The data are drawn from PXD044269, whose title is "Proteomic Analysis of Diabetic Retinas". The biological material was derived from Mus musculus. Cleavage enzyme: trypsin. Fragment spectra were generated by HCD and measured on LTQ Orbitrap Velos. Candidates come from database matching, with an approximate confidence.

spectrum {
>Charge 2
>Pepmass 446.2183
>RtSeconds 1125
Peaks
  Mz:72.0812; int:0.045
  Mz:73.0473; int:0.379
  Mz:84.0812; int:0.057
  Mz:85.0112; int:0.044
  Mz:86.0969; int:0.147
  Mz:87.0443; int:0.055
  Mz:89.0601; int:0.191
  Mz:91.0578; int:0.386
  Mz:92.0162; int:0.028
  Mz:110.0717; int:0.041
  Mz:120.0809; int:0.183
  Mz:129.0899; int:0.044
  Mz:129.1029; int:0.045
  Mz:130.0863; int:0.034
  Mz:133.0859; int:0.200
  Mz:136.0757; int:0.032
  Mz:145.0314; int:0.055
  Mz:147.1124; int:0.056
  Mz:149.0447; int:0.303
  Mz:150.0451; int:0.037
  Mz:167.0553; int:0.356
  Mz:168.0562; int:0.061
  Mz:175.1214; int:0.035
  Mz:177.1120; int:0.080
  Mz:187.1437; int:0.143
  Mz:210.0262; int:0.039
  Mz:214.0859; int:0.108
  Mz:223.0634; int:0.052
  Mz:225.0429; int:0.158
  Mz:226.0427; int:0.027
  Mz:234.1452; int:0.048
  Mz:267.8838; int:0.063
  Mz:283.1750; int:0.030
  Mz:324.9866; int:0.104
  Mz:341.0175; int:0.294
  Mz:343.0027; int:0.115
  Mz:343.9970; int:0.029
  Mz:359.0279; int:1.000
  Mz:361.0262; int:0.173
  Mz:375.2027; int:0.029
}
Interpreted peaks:
120.08 Imm-F
86.10 Imm-L/I
84.08 Imm-K-NH3
147.11 y1
234.15 y2
129.10 y1-H2O
130.09 y1-NH3
136.08 Imm-Y
Proposed peptide: FM[+15.9949]YSLSK
Confidence in the match: 0.90
Alternatives: none close
Mods: oxidation on M2
Chemical formula: C41H62N8O12S
Mass error: +1.4 ppm
Intensity explained: 11%
Backbone bonds with an ion: 2 of 6
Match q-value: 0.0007
Protein: Rod cGMP-specific 3',5'-cyclic phosphodiesterase subunit alpha (Pde6a, P27664)
Residues: 545-551
Taxon: Mus musculus
Precursor neutral mass: 890.422 Da